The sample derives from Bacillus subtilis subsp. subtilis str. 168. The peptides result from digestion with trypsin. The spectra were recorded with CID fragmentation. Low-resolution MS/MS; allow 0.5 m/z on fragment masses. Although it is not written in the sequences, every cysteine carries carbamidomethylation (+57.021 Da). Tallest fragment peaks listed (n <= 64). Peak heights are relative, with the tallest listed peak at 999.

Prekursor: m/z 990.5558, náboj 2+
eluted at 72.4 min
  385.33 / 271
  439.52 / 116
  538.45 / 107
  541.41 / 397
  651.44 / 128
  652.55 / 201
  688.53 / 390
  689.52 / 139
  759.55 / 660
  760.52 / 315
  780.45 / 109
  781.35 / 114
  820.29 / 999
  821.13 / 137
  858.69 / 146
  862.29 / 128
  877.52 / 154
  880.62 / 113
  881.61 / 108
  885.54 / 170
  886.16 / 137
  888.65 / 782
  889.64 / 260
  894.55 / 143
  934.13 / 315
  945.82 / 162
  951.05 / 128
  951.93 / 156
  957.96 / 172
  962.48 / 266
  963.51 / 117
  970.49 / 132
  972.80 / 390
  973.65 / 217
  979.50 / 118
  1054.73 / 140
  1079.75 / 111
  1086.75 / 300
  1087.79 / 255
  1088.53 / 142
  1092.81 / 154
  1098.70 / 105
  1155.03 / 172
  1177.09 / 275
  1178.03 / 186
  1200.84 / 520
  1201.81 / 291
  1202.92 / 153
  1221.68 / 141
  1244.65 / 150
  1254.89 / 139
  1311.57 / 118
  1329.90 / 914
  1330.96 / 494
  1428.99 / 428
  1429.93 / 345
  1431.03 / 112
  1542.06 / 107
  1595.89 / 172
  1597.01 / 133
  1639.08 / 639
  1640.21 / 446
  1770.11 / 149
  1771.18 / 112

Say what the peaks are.
- 385.33: y(3)
- 541.41: y(5)
- 688.53: y(6)
- 759.55: y(7)
- 888.65: y(8)
- 1086.75: y(10)
- 1200.84: y(11)
- 1329.90: y(12)
- 1428.99: y(13)
- 1542.06: y(14)
- 1639.08: y(15)
- 820.29: y(15)++
- 1770.11: y(16)
- 885.54: y(16)++
- 934.13: y(17)++
- 651.44: b(6)
- 780.45: b(7)
- 894.55: b(8)
- 1092.81: b(10)
- 1221.68: b(11)
- 1595.89: b(15)
- 877.52: b(8)-NH3
- 689.52: y(6) 13C
- 760.52: y(7) 13C
- 889.64: y(8) 13C
- 1087.79: y(10) 13C
- 1201.81: y(11) 13C
- 1330.96: y(12) 13C
- 1429.93: y(13) 13C
- 1597.01: b(15) 13C
- 1640.21: y(15) 13C
- 1771.18: y(16) 13C

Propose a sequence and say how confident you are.
LPMPIVENVVEAFGVLPR (very strong)

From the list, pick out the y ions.
y3, y5, y6, y7, y8, y10, y11, y12, y13, y14, y15, y16 and y17.

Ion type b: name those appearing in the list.
b6, b7, b8, b10, b11 and b15.

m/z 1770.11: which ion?
The peak at m/z 1770.11 is the ion y(16), which here means the last 16 residues (MPIVENVVEAFGVLPR), charge 1+.